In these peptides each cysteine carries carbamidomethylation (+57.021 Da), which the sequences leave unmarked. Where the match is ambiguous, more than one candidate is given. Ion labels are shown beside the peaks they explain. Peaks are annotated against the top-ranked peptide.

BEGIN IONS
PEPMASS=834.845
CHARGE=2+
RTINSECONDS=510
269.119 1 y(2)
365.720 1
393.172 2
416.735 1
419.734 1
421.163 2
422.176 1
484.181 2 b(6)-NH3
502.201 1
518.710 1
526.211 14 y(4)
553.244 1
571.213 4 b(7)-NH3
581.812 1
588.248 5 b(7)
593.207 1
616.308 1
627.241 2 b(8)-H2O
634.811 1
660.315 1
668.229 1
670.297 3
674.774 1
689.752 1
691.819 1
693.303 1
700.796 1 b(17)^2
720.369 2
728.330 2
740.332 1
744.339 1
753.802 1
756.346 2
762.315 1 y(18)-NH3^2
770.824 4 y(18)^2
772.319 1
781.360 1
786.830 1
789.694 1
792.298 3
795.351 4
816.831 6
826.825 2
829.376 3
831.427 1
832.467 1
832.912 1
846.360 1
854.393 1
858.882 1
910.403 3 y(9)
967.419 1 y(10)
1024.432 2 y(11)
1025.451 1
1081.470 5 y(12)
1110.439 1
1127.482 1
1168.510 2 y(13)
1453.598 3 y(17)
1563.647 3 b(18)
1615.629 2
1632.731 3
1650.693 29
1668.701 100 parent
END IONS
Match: QSGGGNSGGGGGGGRPCYS
How sure: fairly confident, 90%
Modifications: only the fixed ones
Formula: C63H97N25O27S
Monoisotopic mass: 1667.6706 Da
Cleavages seen: 10 of 18
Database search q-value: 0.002
Neutral mass: 1667.675 Da
Cleavage: one end was not made by the enzyme
Residues the ladder does not order: G3-N6, G11-R15, P16-C17

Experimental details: The sample originates from Arabidopsis thaliana. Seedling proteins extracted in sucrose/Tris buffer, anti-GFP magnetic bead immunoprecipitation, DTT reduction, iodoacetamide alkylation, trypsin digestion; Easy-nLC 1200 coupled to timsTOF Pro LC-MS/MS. Recorded for this sample: material: seedlings; time: 10 days; extract: anti-GFP immunoprecipitation. Digestion enzyme: trypsin. Which instrument and fragmentation? timsTOF Pro and CID.